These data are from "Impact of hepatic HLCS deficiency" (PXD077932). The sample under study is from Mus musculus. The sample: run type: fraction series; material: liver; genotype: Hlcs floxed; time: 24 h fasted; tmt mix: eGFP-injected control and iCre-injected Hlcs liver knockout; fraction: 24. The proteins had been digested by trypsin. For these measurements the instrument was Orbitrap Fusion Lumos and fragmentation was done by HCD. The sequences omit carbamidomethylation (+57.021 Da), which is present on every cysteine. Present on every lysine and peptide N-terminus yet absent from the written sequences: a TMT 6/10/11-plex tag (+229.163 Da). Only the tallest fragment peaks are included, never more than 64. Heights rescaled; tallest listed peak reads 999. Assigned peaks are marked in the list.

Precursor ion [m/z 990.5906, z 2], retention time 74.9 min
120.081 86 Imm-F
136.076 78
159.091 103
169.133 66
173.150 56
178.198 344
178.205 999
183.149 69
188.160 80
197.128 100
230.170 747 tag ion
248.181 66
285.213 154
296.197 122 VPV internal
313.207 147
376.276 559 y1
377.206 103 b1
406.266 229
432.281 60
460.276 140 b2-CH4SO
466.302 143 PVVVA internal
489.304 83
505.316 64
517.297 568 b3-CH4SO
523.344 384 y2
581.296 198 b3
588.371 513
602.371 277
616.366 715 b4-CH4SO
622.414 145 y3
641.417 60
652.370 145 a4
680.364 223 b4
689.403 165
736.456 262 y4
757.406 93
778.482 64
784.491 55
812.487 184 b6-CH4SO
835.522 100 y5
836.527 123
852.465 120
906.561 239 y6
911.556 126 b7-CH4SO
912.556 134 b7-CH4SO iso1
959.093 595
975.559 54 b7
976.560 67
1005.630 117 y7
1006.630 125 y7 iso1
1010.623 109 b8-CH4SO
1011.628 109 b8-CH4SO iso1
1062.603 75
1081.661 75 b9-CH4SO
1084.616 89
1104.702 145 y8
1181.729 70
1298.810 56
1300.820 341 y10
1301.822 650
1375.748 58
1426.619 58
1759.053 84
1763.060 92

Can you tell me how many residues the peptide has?
It has 14 residues.

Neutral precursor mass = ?
1979.167 Da; that is (m/z − 1.00728) times 2.

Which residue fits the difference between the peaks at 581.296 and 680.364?
A difference of 99.068 is observed; it matches valine (V), residue mass 99.068.

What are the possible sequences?
M(+15.99)FGVPVVVAVNVFK, probability 0.99

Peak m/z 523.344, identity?
That's y2 at m/z 523.344, in other words the last 2 residues (FK), charge 1+.